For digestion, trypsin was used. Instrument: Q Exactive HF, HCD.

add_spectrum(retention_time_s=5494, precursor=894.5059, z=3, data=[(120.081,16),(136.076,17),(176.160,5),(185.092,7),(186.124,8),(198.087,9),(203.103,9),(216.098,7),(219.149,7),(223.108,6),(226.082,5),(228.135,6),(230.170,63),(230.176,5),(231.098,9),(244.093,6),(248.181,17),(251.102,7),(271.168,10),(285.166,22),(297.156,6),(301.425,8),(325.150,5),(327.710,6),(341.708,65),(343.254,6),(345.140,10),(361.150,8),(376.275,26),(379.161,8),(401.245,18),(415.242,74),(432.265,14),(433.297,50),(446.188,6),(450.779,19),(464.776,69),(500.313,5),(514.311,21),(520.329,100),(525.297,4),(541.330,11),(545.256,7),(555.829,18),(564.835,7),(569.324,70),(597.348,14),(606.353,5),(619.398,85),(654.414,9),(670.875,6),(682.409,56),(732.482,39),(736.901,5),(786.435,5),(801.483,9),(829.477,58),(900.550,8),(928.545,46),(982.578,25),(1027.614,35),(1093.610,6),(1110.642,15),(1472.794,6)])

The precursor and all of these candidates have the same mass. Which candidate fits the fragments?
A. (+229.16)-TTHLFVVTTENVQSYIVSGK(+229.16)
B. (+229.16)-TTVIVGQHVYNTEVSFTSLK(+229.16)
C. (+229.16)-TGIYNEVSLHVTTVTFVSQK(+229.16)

Answer A: (+229.16)-TTHLFVVTTENVQSYIVSGK(+229.16).

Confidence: very high, 99%
Ion assignments: 376.28 y1, 433.30 y2, 520.33 y3, 619.40 y4, 732.48 y5, 982.58 y7, 1110.64 y8, 432.27 b2, 569.32 b3, 285.17 b3^2, 682.41 b4, 341.71 b4^2, 829.48 b5, 415.24 b5^2, 928.55 b6, 464.78 b6^2, 1027.61 b7, 514.31 b7^2, 564.84 b8^2, 1472.79 b11, 736.90 b11^2, 786.44 b12^2, 1093.61 y8-NH3, 606.35 b9-H2O^2, 670.88 b10-H2O^2, 541.33 a3, 654.41 a4, 801.48 a5, 900.55 a6, 185.09 internal TT-H2O, 198.09 internal QS-H2O, 203.10 internal TT, 216.10 internal QS, 223.11 internal SY-CO, 226.08 internal EN-H2O, 228.14 internal VQ, 231.10 internal TE, 244.09 internal EN, 251.10 internal SY, 345.14 internal TEN, 361.15 internal QSY-H2O, 379.16 internal QSY, 446.19 internal TTEN, 120.08 immonium F, 136.08 immonium Y, 230.17 whole tag